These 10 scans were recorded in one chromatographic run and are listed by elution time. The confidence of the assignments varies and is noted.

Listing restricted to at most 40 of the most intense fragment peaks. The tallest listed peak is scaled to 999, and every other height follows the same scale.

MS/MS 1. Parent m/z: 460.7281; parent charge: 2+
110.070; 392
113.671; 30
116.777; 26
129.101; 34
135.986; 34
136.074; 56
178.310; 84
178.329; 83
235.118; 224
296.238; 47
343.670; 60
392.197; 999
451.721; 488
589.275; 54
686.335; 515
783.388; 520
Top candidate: HPPNNWR
Conf.: moderate, 70%
Identified fragments:
- y4, 589.28
- y5, 686.34
- y5++, 343.67
- y6, 783.39
- y6++, 392.20
- b2, 235.12
- prec-H2O++, 451.72
- imm(H), 110.07

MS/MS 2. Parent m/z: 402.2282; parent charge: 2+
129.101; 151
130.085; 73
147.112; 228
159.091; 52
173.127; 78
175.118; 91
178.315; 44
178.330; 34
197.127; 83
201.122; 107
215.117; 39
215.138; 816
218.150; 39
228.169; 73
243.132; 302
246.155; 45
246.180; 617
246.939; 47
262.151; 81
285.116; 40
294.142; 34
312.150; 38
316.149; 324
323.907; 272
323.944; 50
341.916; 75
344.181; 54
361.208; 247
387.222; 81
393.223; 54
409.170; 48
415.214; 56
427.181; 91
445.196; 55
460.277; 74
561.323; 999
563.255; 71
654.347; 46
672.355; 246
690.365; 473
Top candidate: LETVDVK
Conf.: strong, 95%
Identified fragments:
- y1, 147.11
- y2, 246.18
- y3, 361.21
- y4, 460.28
- y5, 561.32
- y6, 690.37
- b2, 243.13
- b3, 344.18
- y1-H2O, 129.10
- y1-NH3, 130.09
- y2-H2O, 228.17
- y6-H2O, 672.36
- a2, 215.14
- prec-H2O++, 393.22
- TV-CO internal, 173.13
- TV internal, 201.12
- TVD internal, 316.15

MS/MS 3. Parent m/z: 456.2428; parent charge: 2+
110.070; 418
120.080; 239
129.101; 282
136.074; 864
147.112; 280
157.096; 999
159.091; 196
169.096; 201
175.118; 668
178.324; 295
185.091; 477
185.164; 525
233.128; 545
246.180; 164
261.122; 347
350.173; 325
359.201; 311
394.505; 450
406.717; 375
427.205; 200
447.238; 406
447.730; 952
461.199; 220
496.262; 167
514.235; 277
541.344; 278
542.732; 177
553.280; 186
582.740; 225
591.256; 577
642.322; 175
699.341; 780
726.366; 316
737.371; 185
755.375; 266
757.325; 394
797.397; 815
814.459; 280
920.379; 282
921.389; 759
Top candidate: none found

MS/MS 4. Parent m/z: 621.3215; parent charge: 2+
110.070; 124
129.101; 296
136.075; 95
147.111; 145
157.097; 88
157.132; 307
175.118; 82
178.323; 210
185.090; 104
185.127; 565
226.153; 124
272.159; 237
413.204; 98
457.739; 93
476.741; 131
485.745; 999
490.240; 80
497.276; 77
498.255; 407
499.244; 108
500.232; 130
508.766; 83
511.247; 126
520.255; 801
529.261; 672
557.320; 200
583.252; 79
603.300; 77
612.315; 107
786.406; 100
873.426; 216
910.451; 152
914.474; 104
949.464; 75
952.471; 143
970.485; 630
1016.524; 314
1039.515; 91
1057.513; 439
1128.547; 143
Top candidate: no peptide assigned

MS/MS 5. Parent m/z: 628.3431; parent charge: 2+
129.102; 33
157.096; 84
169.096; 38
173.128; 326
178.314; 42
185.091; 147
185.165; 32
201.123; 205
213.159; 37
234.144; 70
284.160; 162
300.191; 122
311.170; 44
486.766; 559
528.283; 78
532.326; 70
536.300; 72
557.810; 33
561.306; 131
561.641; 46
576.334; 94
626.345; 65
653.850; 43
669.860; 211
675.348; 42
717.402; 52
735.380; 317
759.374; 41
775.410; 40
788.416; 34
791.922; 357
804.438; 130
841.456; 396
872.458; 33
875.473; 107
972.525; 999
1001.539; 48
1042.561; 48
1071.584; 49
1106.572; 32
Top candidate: SPVPASNAPLFR
Conf.: strong, 95%
Identified fragments:
- y4, 532.33
- y6, 717.40
- y7, 804.44
- y8, 875.47
- y9, 972.53
- y9++, 486.77
- y10, 1071.58
- y10++, 536.30
- b2, 185.09
- b3, 284.16
- a2, 157.10
- PA internal, 169.10

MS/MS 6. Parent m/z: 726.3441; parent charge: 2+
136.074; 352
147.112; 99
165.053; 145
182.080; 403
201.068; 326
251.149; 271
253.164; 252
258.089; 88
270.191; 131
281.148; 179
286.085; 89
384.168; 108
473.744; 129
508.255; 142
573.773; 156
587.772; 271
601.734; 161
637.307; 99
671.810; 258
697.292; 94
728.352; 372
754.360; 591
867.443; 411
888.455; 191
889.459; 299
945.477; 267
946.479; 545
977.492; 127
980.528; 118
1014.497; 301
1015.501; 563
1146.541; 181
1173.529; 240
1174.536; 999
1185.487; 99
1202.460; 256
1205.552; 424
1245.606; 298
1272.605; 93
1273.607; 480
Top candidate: no peptide assigned

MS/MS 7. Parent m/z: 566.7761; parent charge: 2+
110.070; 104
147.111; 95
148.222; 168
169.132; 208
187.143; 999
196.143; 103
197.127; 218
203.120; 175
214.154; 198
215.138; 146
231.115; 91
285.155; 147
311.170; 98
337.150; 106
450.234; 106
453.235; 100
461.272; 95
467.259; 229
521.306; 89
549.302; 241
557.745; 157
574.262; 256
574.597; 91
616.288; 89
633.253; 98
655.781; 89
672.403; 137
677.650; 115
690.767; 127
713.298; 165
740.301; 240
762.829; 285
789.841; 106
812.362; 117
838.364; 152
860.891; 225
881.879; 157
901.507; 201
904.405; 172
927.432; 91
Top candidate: not identified

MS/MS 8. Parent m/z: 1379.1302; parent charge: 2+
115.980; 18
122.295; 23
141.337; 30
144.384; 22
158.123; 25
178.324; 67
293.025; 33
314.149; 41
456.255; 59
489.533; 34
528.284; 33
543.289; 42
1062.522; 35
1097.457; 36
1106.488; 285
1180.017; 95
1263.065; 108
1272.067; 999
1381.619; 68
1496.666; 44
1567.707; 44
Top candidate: TIPSFPSSGSASAADGSNASSSFTSPSPR
Conf.: strong, 90%
Identified fragments:
- y4, 456.26
- y5, 543.29
- y14, 1381.62
- y15, 1496.67
- y16, 1567.71
- y24++, 1106.49
- y25++, 1180.02
- y27++, 1272.07
- y27-H2O++, 1263.07
- b5-H2O, 528.28

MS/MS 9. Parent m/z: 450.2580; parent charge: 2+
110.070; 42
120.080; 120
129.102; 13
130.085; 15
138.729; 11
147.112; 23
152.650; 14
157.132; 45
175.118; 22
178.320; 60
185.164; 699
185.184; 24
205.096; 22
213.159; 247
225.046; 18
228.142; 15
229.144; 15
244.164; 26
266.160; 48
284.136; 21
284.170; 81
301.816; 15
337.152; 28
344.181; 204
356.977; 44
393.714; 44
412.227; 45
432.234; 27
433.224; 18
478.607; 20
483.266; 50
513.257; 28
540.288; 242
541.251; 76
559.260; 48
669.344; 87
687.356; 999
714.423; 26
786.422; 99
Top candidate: not identified

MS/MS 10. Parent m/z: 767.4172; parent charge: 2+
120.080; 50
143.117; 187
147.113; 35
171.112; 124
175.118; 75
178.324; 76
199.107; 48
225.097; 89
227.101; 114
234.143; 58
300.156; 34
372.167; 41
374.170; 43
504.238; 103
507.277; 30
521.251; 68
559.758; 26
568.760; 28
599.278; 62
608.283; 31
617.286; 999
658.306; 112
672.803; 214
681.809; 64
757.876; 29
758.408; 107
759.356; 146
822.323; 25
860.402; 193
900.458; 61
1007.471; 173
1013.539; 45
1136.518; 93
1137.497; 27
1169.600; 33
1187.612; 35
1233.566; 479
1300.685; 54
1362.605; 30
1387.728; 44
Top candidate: RLEAMEGLLSSLSK
Conf.: strong, 85%
Identified fragments:
- y1, 147.11
- y2, 234.14
- b8, 900.46
- b9, 1013.54
- b9++, 507.28
- b11, 1187.61
- b12, 1300.69
- b13, 1387.73
- b11-H2O, 1169.60
- prec-H2O++, 758.41

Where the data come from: Species in the dataset: Yarrowia lipolytica and Rhodotorula toruloides. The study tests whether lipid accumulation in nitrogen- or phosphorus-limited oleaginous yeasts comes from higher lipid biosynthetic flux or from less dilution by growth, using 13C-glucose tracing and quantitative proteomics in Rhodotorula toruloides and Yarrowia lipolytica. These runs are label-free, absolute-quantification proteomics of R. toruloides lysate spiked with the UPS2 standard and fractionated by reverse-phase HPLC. Sample conditions: strain: IFO0880; material: cells; method: label-free data-dependent acquisition, Orbitrap Fusion Lumos. The sample was digested using trypsin. Note that fragmentation was by HCD.